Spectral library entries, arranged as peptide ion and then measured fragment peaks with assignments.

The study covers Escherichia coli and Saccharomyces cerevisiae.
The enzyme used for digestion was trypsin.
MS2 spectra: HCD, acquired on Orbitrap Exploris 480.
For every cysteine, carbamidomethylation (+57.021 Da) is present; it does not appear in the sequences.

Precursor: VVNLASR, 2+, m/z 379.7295
ion at 560.3146, 100 y5
ion at 136.0757, 86
ion at 171.1489, 58 a2
ion at 578.2396, 46
ion at 659.3854, 17 y6
ion at 385.2221, 14
ion at 333.1882, 13 y3
ion at 199.1442, 13 b2
ion at 147.0440, 9
ion at 446.2765, 9 y4
ion at 227.3962, 8
ion at 543.2912, 8 y5-NH3
ion at 225.8621, 8
ion at 445.6262, 8
ion at 415.6012, 7
ion at 134.4270, 7
ion at 126.6563, 7
Est. probability: 99%

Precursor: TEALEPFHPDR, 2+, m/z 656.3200
ion at 267.1086, 100
ion at 249.0980, 98
ion at 768.3785, 73 y6
ion at 786.3989, 60
ion at 1044.5936, 60
ion at 173.1282, 47
ion at 147.1126, 44
ion at 915.5488, 43
ion at 221.1031, 40
ion at 129.1023, 39
ion at 231.0976, 34 b2
ion at 302.1347, 34 b3
ion at 396.1511, 32
ion at 564.2053, 30
ion at 246.1808, 30
ion at 646.8470, 29
ion at 591.3288, 27
ion at 1085.5468, 26
ion at 228.1349, 25
ion at 503.3181, 25
ion at 130.0862, 24
ion at 616.4025, 21
ion at 378.1414, 21
ion at 581.3372, 19
ion at 897.4153, 18 y7
ion at 203.1027, 18 a2
ion at 729.4875, 18
ion at 387.1978, 17 y3
ion at 677.2854, 17
ion at 966.4536, 17
ion at 175.1194, 16 y1
ion at 1081.5363, 16 y9
ion at 1010.4941, 14 y8
ion at 1065.5197, 14
ion at 402.2706, 14
ion at 695.3039, 14
ion at 638.3379, 13
ion at 239.1143, 13
ion at 201.1232, 13
ion at 255.1450, 13
ion at 211.1073, 12
ion at 527.2035, 12
ion at 384.6944, 10 y6(2+)
ion at 898.4299, 10
ion at 185.0930, 10
ion at 948.4484, 10
ion at 260.1964, 9
ion at 899.4846, 9
ion at 250.0818, 9
ion at 213.0876, 9 b2-H2O
ion at 858.5341, 9
ion at 582.2153, 9
ion at 790.3747, 9
ion at 688.4026, 9
ion at 637.8400, 9
ion at 524.2632, 8 y4
ion at 166.0615, 8
ion at 435.1633, 8
ion at 1026.5814, 8
ion at 440.2094, 8 y7-H2O(2+)
ion at 157.1343, 7
ion at 536.2122, 7
ion at 300.1557, 7
ion at 808.3877, 7
Est. probability: 99%

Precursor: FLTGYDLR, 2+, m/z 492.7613
ion at 120.0807, 100 imm. F
ion at 724.3627, 85 y6
ion at 233.1646, 61 a2
ion at 288.2027, 50 y2
ion at 175.1185, 22 y1
ion at 623.3107, 21 y5
ion at 202.1066, 18
ion at 123.1166, 14
ion at 837.4431, 12 y7
ion at 216.1228, 11
ion at 136.0756, 10 imm. Y
ion at 261.1597, 10 b2
ion at 485.2853, 9
ion at 391.7427, 8
ion at 284.6831, 8
ion at 201.1228, 7 internal-DL-CO
ion at 734.3445, 7
ion at 284.1864, 6
ion at 384.7375, 5
ion at 147.1129, 5
ion at 707.3475, 5
ion at 685.3860, 5
ion at 129.1020, 5
ion at 173.1278, 5
ion at 271.1767, 5 y2-NH3
ion at 566.2891, 4 y4
ion at 159.0766, 4 internal-TG
ion at 229.1181, 4 internal-DL
ion at 249.1222, 4
ion at 403.2319, 4 y3
ion at 680.3384, 4
ion at 159.0920, 4
ion at 215.1390, 3 internal-LT
ion at 687.3872, 3
ion at 130.0863, 3
ion at 437.1660, 3 internal-TGYD
ion at 246.1807, 3
ion at 735.3638, 3
ion at 410.2221, 3 y7-H2O(2+)
ion at 846.5299, 3
ion at 399.2116, 3
ion at 699.4136, 3
ion at 445.6147, 3
ion at 212.1296, 3
ion at 135.4751, 2
ion at 145.0486, 2
ion at 522.3319, 2
ion at 143.1167, 2
ion at 839.4621, 2
ion at 336.5129, 2
ion at 156.0764, 2
ion at 177.1021, 2
ion at 227.3832, 2
ion at 651.9114, 2
ion at 594.2256, 2
ion at 144.3631, 2
ion at 145.2790, 2
ion at 132.7242, 2
Est. probability: 99%

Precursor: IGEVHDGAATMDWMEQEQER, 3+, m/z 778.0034
ion at 159.0916, 100 imm. W
ion at 818.3639, 85 y6
ion at 949.4045, 64 y7
ion at 1197.5212, 51 b12
ion at 689.3209, 43 y5
ion at 561.2614, 26 y4
ion at 951.4316, 23
ion at 175.1191, 20 y1
ion at 850.4036, 20 b9
ion at 432.2190, 20 y3
ion at 1250.5094, 19 y9
ion at 1135.4857, 18 y8
ion at 933.4424, 18 b10-H2O
ion at 672.2975, 14 y5-NH3
ion at 800.3492, 14 y6-H2O
ion at 130.0649, 13
ion at 302.1125, 11 internal-DW
ion at 304.1608, 11 y2
ion at 599.2629, 10 b12(2+)
ion at 651.3050, 9 b6
ion at 274.1190, 9 internal-DW-CO
ion at 952.4473, 9
ion at 780.3666, 8
ion at 240.0988, 7 internal-EQ-H2O
ion at 1084.4368, 7
ion at 348.1180, 7
ion at 932.3766, 7 y7-NH3
ion at 1383.5824, 7 b13
ion at 132.0810, 6
ion at 536.2811, 6 b5
ion at 258.1084, 6 internal-EQ
ion at 799.3019, 6
ion at 467.2266, 5 b10-H2O(2+)
ion at 692.3051, 5 b13(2+)
ion at 261.0903, 5 internal-ME
ion at 233.0953, 5 internal-TM
ion at 205.1004, 5 internal-TM-CO
ion at 737.3168, 5
ion at 1082.4901, 5 b11
ion at 1179.5105, 5 b12-H2O
ion at 783.3246, 5
ion at 678.3087, 5
ion at 898.3710, 5
ion at 247.0750, 5 internal-MD
ion at 187.0870, 4
ion at 751.3680, 4
ion at 300.1563, 4 b3
ion at 433.1526, 4 internal-MDW
ion at 171.1129, 3 b2
ion at 543.2473, 3 y4-H2O
ion at 931.4122, 3
ion at 666.2838, 3
ion at 1232.5073, 3 y9-H2O
ion at 1254.5365, 3
ion at 1382.5634, 3
ion at 671.3116, 3 y5-H2O
ion at 290.1317, 3
ion at 1355.6155, 3
ion at 1233.4836, 3 y9-NH3
ion at 149.0714, 3
ion at 157.0972, 3
ion at 708.3329, 3 b7
ion at 476.2275, 3 b10(2+)
ion at 369.1389, 3
Est. probability: 99%